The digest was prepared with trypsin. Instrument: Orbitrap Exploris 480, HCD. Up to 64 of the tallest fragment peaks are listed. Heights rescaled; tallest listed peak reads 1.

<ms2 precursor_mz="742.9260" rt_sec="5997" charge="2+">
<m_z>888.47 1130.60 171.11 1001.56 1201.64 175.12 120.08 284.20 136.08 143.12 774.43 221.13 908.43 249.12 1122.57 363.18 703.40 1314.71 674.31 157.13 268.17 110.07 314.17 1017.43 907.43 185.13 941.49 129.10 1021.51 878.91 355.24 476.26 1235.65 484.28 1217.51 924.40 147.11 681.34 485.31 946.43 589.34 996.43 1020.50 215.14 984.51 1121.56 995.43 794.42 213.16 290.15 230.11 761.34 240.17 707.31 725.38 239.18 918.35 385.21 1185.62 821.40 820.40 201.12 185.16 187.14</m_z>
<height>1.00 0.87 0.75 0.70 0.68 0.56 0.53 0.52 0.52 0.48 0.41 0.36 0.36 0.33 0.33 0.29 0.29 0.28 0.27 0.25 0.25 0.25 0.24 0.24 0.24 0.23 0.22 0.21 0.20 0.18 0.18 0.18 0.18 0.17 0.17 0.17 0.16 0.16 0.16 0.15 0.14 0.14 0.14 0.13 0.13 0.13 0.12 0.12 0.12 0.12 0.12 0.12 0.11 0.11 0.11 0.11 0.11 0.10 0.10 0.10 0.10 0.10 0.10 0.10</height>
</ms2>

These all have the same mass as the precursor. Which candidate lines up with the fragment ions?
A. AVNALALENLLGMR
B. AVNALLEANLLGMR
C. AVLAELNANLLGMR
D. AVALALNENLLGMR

Answer: C

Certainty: 90%
Identified fragments: 143.12 (a2), 157.13 (internal-LA-CO), 171.11 (b2), 175.12 (y1), 185.13 (internal-LA), 185.16 (internal-VL-CO), 213.16 (internal-VL), 284.20 (b3), 314.17 (internal-LAE), 355.24 (b4), 363.18 (y3), 476.26 (y4), 484.28 (b5), 589.34 (y5), 703.40 (y6), 774.43 (y7), 888.47 (y8), 1001.56 (y9), 1130.60 (y10), 1201.64 (y11)